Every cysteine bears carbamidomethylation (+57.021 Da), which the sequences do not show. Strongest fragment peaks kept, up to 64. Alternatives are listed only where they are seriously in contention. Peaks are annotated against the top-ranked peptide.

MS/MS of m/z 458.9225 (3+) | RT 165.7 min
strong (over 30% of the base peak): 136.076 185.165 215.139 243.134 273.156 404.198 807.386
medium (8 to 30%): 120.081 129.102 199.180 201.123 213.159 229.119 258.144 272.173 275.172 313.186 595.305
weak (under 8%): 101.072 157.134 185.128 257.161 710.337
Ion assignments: 185.165 is a2, 201.123 is internal-VE-CO, 213.159 is b2, 215.139 is internal-EL-CO, 229.119 is internal-VE, 243.134 is internal-EL, 272.173 is y2, 404.198 is y6++, 595.305 is y4, 710.337 is y5, 807.386 is y6
Ranking:
* LVELIPDWHPR (50%)
* LVELLPDWHPR (50%)
Leucine and isoleucine cannot be told apart here.

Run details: This one is from Pseudomonas putida KT2440. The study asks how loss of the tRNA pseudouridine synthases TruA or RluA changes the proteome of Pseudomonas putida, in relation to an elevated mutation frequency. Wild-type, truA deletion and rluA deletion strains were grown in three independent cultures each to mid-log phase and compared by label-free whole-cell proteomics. For digestion, trypsin was used. MS instrument: LTQ Orbitrap XL.